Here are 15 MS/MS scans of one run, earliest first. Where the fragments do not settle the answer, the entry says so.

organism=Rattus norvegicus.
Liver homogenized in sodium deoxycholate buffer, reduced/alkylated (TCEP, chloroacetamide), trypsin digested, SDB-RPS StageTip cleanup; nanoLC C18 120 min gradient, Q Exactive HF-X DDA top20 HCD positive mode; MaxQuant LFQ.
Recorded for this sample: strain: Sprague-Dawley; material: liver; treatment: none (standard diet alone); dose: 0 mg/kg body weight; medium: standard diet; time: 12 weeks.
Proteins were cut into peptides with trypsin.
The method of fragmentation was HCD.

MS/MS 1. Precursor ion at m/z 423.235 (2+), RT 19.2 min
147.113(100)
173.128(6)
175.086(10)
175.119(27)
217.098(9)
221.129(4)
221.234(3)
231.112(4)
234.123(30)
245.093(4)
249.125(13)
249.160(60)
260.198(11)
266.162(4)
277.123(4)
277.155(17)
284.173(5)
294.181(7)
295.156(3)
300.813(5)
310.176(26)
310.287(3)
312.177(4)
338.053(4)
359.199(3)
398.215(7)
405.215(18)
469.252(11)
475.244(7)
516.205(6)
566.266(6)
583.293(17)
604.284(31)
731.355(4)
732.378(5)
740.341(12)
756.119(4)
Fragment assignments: none
Peptide: unidentified

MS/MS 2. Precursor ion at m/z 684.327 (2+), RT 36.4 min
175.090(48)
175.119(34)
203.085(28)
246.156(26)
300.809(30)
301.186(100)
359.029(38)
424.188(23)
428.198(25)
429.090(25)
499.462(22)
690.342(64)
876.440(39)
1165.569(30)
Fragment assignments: y3+ +PGK (301.186); y7+ (690.342); y9+ +SV (876.440); y12+ +STT (1165.569); b2+ +AM (203.085); a2+ (175.090)
Peptide: AMSTTSVSSSQPGK [90%]
Molecular formula: C54H94N16O23S
Calculated monoisotopic mass: 1366.6398 Da
Source protein: Drebrin-like protein (Dbnl, Q9JHL4)
Taxon: Rattus norvegicus

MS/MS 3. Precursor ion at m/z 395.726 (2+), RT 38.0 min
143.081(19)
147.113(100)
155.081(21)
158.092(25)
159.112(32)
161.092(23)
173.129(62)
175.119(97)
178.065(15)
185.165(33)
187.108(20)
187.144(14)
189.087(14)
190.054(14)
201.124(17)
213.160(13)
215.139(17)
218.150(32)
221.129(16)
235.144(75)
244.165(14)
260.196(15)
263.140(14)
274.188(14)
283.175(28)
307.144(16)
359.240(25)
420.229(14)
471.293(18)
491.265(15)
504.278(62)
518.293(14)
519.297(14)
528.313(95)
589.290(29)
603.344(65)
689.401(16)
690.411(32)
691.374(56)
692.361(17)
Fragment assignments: y1+ +K (147.113); y2+ +A (218.150); y5+ +PGV (471.293); y6+ +G (528.313); y7+ +Y (691.374); b2+ +VY (263.140); y2-NH3+ (201.124); a2+ (235.144)
Peptide: VYGPGVAK [85%]
Molecular formula: C37H59N9O10
Calculated monoisotopic mass: 789.4385 Da
Source protein: Filamin A (Flna, A0A8I5ZV49)
Taxon: Rattus norvegicus

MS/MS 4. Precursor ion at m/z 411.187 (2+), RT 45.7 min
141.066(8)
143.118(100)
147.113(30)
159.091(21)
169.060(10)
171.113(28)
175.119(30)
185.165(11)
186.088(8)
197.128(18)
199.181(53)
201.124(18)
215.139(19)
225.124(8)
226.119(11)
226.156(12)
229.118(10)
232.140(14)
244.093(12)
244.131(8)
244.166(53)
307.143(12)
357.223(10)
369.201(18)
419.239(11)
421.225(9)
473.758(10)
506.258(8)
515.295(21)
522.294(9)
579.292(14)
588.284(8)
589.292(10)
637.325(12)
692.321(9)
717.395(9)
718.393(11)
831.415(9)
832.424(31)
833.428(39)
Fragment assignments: none
Peptide: unassigned

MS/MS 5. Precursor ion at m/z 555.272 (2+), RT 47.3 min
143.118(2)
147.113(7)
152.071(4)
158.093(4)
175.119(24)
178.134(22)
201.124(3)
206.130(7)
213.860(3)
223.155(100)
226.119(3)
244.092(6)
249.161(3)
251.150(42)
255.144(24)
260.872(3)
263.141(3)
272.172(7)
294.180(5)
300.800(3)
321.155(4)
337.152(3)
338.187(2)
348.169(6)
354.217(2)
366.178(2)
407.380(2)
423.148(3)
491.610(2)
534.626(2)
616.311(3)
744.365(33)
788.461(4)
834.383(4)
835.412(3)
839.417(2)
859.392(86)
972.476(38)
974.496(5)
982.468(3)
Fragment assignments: none
Peptide: no reliable match

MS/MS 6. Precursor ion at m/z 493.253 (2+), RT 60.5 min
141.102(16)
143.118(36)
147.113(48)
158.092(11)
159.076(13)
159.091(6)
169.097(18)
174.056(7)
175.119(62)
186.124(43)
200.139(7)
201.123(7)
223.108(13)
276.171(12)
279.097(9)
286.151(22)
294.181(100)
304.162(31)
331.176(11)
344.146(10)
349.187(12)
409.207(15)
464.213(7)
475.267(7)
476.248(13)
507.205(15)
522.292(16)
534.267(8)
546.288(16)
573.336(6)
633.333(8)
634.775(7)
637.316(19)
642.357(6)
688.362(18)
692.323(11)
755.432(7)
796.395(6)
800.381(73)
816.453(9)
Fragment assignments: y1+ +K (147.113); y2+ +F (294.181); y3+ +D (409.207); b6+ (692.323); y2-H2O+ (276.171)
Peptide: YIKDGDFK [30%]; or TAYQEVFK [5%]
More than one sequence is compatible with the scan.

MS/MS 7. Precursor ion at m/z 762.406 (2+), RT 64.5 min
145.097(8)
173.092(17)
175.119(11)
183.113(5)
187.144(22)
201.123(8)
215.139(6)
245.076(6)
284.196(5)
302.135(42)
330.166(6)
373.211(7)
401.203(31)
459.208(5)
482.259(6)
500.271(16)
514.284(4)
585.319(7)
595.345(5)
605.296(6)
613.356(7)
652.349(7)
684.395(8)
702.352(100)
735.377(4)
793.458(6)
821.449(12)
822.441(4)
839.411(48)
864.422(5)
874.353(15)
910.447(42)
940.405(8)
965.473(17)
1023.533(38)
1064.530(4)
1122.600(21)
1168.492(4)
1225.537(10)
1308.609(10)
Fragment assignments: none
Peptide: not identified

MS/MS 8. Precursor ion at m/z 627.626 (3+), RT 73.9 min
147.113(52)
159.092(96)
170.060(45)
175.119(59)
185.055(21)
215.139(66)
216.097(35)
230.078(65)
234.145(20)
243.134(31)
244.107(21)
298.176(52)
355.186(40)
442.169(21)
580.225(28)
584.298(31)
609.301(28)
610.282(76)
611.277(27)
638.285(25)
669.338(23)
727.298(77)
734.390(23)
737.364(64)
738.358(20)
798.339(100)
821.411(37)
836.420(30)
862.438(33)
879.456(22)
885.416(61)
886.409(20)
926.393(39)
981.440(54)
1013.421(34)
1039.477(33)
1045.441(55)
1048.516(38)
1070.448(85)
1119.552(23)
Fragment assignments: y1+ +R (175.119); y5+ (669.338); y7+ +SE (885.416); y8+ +C[Carbamidomethyl] (1045.441); b6+ (638.285); b7+ +V (737.364); b8+ +V (836.420); y7-CH4SO+ (821.411); y8-CH4SO+ (981.440)
Peptide: HKEDAGVVC[Carbamidomethyl]SEFM[Oxidation]SLR [90%]
Molecular formula: C78H125N23O27S2
Calculated monoisotopic mass: 1879.8557 Da
Source protein: Scavenger receptor cysteine-rich type 1 protein M130 (Cd163, A0A0G2JVY2)
Taxon: Rattus norvegicus

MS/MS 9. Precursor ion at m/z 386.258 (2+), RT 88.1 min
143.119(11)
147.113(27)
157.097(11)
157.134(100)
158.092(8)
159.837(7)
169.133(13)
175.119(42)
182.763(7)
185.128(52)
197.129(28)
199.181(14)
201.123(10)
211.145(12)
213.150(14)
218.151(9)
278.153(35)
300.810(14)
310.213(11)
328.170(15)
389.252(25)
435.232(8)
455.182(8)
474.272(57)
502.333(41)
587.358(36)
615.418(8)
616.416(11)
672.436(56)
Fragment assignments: y1+ +R (175.119); y3+ +TL (389.252); y4+ +L (502.333); y5+ +I (615.418); y6+ +G (672.436); b2+ +VG (157.097); y1-NH3+ (158.092)
Peptide: VGILTLR [90%]
Molecular formula: C35H66N10O9
Calculated monoisotopic mass: 770.5014 Da
Source protein: THO complex subunit 5 homolog (Thoc5, Q68FX7)
Taxon: Rattus norvegicus

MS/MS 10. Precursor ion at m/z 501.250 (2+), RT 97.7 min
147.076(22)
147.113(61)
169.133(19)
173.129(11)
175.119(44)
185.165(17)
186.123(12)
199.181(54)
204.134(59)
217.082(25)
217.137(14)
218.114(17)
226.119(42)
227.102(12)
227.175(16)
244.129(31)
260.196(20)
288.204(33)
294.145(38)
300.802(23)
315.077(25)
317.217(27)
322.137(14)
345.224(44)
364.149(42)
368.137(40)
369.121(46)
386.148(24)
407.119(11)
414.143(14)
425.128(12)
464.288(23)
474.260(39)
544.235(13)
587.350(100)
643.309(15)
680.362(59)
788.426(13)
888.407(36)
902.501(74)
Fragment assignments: none
Peptide: no reliable match

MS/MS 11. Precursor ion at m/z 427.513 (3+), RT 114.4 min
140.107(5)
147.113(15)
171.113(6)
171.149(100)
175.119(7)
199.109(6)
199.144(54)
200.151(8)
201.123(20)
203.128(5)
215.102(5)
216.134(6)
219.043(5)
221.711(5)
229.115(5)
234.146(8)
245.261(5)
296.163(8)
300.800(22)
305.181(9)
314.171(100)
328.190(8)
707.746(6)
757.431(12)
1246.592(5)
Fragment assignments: none
Peptide: no confident match

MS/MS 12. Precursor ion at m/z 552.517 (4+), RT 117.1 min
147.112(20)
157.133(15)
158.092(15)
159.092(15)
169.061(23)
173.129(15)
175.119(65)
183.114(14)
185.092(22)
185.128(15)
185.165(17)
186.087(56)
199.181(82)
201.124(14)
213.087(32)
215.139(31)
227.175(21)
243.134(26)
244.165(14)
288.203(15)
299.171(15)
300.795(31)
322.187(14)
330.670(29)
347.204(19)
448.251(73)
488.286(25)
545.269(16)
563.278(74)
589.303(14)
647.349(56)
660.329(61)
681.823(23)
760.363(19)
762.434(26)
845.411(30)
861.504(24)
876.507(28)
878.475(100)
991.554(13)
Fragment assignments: none
Peptide: unassigned

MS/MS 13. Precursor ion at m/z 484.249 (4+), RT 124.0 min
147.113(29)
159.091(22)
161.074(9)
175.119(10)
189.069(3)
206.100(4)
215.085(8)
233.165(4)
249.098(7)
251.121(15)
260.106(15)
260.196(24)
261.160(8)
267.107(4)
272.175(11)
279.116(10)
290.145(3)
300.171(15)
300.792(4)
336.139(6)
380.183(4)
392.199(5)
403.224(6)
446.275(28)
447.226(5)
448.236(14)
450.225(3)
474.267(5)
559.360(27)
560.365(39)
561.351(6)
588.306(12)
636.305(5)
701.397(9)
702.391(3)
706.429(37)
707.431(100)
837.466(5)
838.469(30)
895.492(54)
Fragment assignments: none
Peptide: no confident match
A peptide near this m/z would explain some peaks: AGMFLWIK/2 at m/z 483.27, with y1+ (147.113); b3+ (260.106); y2+ (260.196); y3+ (446.275); y4+ (559.360); y5+ (706.429); y6+ (837.466)

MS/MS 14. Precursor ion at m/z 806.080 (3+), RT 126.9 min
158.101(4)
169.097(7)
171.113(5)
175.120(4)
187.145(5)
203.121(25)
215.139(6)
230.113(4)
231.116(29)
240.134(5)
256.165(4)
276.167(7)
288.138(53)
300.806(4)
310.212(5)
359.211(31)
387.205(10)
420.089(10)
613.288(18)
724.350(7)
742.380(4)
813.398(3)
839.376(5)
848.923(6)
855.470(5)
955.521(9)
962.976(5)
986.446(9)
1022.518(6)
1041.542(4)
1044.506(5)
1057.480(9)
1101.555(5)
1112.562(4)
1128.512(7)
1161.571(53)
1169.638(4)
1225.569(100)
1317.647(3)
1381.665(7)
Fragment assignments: y1+ +R (175.120); y8+ (1057.480); b2+ +GL (171.113); b19++ (1041.542); b20-H2O++ (1112.562)
Peptide: GLAALERHDSPVLEVYM[Oxidation]AIC[Carbamidomethyl]R [15%]; or LSSC[Carbamidomethyl]DVLTSAIKELNHC[Carbamidomethyl]LSLR [10%]
More than one sequence is compatible with the scan.
Likely co-fragmented peptide: MVGVPAAFDM[Oxidation]MLTGR/2 at m/z 806.39, with b2+ (231.116); b3+ (288.138); b4+ (387.205); y6+ (724.350); y7+ (839.376); y8+ (986.446); y10+ (1128.512); y11+ (1225.569); y13+ (1381.665)

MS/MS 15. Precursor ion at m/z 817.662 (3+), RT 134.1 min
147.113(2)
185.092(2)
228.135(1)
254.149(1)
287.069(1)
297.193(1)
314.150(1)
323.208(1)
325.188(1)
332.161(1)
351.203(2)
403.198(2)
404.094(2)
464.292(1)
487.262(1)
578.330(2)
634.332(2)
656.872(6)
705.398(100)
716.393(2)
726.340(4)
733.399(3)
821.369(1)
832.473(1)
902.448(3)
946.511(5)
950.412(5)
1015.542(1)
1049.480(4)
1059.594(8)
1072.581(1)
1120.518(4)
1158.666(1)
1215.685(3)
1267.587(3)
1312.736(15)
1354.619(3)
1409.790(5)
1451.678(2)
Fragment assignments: none
Peptide: none found